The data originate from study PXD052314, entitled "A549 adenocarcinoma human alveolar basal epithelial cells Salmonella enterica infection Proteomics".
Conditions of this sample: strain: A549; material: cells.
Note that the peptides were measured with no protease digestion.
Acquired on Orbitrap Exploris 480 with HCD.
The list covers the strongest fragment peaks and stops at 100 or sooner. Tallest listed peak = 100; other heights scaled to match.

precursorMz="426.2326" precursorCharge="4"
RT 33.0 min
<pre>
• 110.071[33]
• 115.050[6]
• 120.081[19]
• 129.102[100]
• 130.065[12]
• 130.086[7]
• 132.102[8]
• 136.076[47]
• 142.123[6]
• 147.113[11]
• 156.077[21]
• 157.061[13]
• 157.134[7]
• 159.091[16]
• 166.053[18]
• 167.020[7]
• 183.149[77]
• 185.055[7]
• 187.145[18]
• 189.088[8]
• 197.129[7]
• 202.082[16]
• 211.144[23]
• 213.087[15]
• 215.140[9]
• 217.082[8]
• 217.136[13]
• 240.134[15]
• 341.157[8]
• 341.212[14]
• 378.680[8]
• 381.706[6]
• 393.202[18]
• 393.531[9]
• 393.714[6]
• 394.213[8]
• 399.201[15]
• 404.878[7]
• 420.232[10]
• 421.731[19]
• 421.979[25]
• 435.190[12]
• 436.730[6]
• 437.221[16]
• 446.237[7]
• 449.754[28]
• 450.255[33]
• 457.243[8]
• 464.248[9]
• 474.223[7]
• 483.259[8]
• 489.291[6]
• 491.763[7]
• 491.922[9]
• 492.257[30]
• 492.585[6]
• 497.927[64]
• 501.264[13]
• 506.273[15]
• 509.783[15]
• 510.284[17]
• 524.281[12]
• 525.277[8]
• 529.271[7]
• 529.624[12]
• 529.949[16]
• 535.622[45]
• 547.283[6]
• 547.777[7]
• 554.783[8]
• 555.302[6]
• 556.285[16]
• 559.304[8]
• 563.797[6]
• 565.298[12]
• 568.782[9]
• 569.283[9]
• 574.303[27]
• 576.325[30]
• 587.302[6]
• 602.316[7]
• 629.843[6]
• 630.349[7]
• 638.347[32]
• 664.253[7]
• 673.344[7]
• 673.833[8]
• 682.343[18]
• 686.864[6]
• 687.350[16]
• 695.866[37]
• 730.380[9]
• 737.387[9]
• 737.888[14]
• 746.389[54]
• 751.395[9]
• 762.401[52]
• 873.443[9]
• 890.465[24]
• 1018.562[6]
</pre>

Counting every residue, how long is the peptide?
Residue count: 13.

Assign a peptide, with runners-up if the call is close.
PLTDKEKQWSRWK
Chance of being right: 0.99

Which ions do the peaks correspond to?
  129.10 y1-H2O
  130.09 y1-NH3
  147.11 y1
  159.09 imm W
  183.15 a2
  187.15 LT-CO internal
  189.09 TD-CO internal
  197.13 LT-H2O internal
  211.14 b2
  215.14 LT internal
  217.08 TD internal
  381.71 y5(2+)
  421.73 p-H2O(4+)
  421.98 p-NH3(4+)
  436.73 y6-H2O(2+)
  437.22 y6-NH3(2+)
  457.24 b11(3+)
  464.25 y10(3+)
  489.29 y3
  497.93 y11(3+)
  501.26 y7-NH3(2+)
  509.78 y7(2+)
  510.28 y7(2+) iso1
  535.62 y12(3+)
  559.30 y4-NH3
  563.80 b9(2+)
  565.30 y8-H2O(2+)
  574.30 y8(2+)
  576.33 y4
  629.84 y9-NH3(2+)
  630.35 y9-NH3(2+) iso1
  638.35 y9(2+)
  686.86 y10-H2O(2+)
  687.35 y10-NH3(2+)
  695.87 y10(2+)
  737.39 y11-H2O(2+)
  737.89 y11-H2O(2+) iso1
  746.39 y11(2+)
  762.40 y5
  873.44 y6-NH3
  890.47 y6
  1018.56 y7

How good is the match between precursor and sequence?
Referenced to the computed m/z of 426.2322, the error is +0.9 ppm.

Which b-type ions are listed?
b2, b9 and b11.